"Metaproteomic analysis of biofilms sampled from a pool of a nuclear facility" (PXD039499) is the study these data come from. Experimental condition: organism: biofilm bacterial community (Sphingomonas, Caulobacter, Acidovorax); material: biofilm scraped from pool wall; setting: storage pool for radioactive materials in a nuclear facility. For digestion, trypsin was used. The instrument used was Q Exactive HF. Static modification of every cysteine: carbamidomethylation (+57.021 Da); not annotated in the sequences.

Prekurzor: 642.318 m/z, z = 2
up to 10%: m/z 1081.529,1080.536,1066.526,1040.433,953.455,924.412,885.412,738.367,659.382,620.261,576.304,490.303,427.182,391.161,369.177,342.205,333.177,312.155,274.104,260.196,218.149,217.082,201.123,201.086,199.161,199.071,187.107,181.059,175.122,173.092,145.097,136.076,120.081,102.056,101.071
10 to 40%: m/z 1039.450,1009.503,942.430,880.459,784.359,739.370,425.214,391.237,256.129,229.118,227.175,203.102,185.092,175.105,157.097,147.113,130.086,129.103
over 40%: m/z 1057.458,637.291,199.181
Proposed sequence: LIDGTFPDYSR
Confidence: 99%
Modifications: none
Matched intensity: 55%
Bond coverage: 7 of 10
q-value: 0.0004
Neutral mass: 1282.621 Da
Peak labels: 120.081: imm F, 136.076: imm Y, 175.122: y(1), 199.181: a(2), 201.123: ID-CO internal, 227.175: b(2), 229.118: ID internal, 274.104: DGT internal, 342.205: b(3), 425.214: y(3), 620.261: y(5)-NH3, 637.291: y(5), 784.359: y(6), 885.412: y(7), 924.412: y(8)-H2O, 942.430: y(8), 1039.450: y(9)-H2O, 1040.433: y(9)-NH3, 1057.458: y(9)
Probable second peptide in the scan: TTAENEFVMLK, charge 2, m/z 641.82; its peaks: 147.113: y(1), 203.102: b(2), 260.196: y(2), 391.237: y(3), 490.303: y(4), 880.459: y(7), 1009.503: y(8), 1080.536: y(9)